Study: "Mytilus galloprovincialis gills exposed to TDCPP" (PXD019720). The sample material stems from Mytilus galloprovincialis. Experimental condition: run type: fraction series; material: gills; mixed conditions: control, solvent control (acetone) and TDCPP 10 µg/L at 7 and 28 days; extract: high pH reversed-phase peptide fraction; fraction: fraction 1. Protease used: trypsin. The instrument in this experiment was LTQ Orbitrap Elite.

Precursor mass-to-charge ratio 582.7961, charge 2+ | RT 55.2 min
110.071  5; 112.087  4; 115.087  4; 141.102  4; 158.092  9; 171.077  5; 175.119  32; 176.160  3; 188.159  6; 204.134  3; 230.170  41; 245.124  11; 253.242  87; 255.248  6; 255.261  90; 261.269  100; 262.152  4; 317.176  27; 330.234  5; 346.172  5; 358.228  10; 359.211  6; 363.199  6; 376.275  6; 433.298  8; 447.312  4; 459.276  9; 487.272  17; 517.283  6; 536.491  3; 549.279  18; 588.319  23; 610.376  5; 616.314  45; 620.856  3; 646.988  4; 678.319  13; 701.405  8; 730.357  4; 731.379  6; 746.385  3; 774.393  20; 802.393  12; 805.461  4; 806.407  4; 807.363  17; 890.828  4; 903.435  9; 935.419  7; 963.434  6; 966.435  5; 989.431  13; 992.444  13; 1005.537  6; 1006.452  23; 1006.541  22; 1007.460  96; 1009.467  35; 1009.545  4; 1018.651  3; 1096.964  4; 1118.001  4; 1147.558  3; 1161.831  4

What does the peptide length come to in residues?
It has 7 residues.

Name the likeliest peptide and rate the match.
(+229.16)-QEEWTSR (almost certain, 99%)

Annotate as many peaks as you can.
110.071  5 unassigned; 112.087  4 imm. R-NH3; 115.087  4 unassigned; 141.102  4 unassigned; 158.092  9 y1-NH3; 171.077  5 unassigned; 175.119  32 y1; 176.160  3 unassigned; 188.159  6 unassigned; 204.134  3 unassigned; 230.170  41 tag ion; 245.124  11 y2-NH3; 253.242  87 unassigned; 255.248  6 unassigned; 255.261  90 unassigned; 261.269  100 unassigned; 262.152  4 y2; 317.176  27 unassigned; 330.234  5 a1; 346.172  5 y3-NH3; 358.228  10 b1; 359.211  6 unassigned; 363.199  6 y3; 376.275  6 unassigned; 433.298  8 unassigned; 447.312  4 unassigned; 459.276  9 a2; 487.272  17 b2; 517.283  6 unassigned; 536.491  3 unassigned; 549.279  18 y4; 588.319  23 a3; 610.376  5 unassigned; 616.314  45 b3; 620.856  3 unassigned; 646.988  4 unassigned; 678.319  13 y5; 701.405  8 unassigned; 730.357  4 unassigned; 731.379  6 unassigned; 746.385  3 unassigned; 774.393  20 a4; 802.393  12 b4; 805.461  4 unassigned; 806.407  4 unassigned; 807.363  17 y6; 890.828  4 unassigned; 903.435  9 b5; 935.419  7 unassigned; 963.434  6 unassigned; 966.435  5 unassigned; 989.431  13 unassigned; 992.444  13 unassigned; 1005.537  6 unassigned; 1006.452  23 unassigned; 1006.541  22 unassigned; 1007.460  96 unassigned; 1009.467  35 unassigned; 1009.545  4 unassigned; 1018.651  3 unassigned; 1096.964  4 unassigned; 1118.001  4 unassigned; 1147.558  3 unassigned; 1161.831  4 unassigned

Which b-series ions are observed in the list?
b1, b2, b3, b4 and b5.

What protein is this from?
Adenylate kinase (MGAL_10B025828, A0A8B6CT20), residues 644 to 650.

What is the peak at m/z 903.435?
Identity of m/z 903.435: b5 - the first 5 residues (QEEWT), charge 1+.